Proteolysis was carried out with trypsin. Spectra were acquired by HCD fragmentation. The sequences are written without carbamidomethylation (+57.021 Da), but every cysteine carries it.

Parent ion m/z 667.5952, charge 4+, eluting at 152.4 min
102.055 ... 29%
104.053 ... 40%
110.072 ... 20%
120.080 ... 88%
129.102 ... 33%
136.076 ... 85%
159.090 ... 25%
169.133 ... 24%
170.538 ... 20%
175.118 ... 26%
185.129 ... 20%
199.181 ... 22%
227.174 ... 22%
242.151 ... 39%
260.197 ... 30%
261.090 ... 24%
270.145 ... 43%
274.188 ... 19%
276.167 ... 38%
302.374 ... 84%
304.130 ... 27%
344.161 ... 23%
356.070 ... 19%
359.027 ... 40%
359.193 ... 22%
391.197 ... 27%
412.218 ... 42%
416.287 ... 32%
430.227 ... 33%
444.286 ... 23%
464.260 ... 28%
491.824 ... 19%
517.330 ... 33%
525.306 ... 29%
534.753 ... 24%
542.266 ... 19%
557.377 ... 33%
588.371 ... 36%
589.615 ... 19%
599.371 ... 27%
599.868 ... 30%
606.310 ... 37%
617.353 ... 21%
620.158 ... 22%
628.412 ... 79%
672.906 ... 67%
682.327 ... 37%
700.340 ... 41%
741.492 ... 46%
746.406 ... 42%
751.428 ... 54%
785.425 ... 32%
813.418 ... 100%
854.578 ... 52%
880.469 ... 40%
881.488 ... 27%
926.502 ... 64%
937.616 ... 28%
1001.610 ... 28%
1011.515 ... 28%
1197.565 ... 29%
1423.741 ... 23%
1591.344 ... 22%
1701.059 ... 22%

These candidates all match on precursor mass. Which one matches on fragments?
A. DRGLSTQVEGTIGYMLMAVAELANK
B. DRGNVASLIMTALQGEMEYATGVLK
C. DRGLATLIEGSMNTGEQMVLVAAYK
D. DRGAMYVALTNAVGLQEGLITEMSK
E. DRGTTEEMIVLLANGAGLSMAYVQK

B; DRGNVASLIMTALQGEMEYATGVLK.

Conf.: very high
Peak labels: immonium E = 102.055 | immonium M = 104.053 | y1-H2O = 129.102 | immonium Y = 136.076 | y2 = 260.197 | int. MTA = 304.130 | y4 = 416.287 | y5 = 517.330 | b5 = 542.266 | y6 = 588.371 | b12-H2O 2+ = 606.310 | b7-H2O = 682.327 | b7 = 700.340 | y7 = 751.428 | a8 = 785.425 | b8 = 813.418 | y8 = 880.469 | b9 = 926.502 | y9 = 1011.515 | y11 = 1197.565